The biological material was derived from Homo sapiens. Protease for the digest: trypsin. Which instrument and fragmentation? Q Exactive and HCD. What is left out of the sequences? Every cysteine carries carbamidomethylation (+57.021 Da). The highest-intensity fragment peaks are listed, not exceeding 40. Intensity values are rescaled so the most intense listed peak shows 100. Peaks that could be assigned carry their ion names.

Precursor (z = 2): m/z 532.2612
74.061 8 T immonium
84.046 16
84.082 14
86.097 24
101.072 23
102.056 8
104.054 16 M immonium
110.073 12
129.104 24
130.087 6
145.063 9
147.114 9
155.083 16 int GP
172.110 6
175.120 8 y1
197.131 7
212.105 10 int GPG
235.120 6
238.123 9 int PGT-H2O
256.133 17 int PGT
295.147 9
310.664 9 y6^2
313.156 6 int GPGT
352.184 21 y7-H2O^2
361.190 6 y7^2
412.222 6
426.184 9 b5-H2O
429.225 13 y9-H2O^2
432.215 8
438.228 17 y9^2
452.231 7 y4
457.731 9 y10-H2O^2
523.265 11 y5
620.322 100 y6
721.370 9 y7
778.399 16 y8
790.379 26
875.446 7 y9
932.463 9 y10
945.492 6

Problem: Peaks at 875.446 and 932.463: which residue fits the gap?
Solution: The gap amounts to 57.017; the matching residue is glycine (G) at residue mass 57.021.

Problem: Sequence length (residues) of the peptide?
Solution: 11 residues in total.

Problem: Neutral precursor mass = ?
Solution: The calculation (m/z − 1.00728) × 2 returns 1062.508 Da.

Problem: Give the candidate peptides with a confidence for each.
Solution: MGPGTPAGYGR, firm

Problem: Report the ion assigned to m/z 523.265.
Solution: Peak m/z 523.265 -> y5: the last 5 residues (AGYGR), charge 1+.